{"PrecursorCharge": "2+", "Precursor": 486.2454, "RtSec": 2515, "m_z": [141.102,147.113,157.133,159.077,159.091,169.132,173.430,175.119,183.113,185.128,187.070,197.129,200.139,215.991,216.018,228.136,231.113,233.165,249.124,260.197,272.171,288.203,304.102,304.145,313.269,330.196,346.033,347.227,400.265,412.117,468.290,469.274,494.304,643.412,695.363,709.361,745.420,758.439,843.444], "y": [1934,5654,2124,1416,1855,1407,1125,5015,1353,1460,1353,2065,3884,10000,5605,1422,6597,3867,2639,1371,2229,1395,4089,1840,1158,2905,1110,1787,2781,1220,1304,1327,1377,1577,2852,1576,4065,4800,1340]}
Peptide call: EFSNFSIK
Confidence: 98%
Other contenders: none found
PTMs: none
Formula: C45H66N10O14
Monoisotopic mass: 970.4760 Da
Precursor mass error: +0.3 ppm
Explained intensity: 18%
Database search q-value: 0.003
Annotated peaks: 147.113 y1, 249.124 a2, 260.197 y2, 330.196 y3-NH3, 347.227 y3, 494.304 y4, 695.363 y6

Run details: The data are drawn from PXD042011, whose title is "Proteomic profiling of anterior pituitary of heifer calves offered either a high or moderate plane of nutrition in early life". Source species: Bos taurus. Conditions of this sample: material: anterior pituitary; time: 21 weeks of age. Enzymatic digestion was performed using trypsin. Instrument: Q Exactive HF, HCD.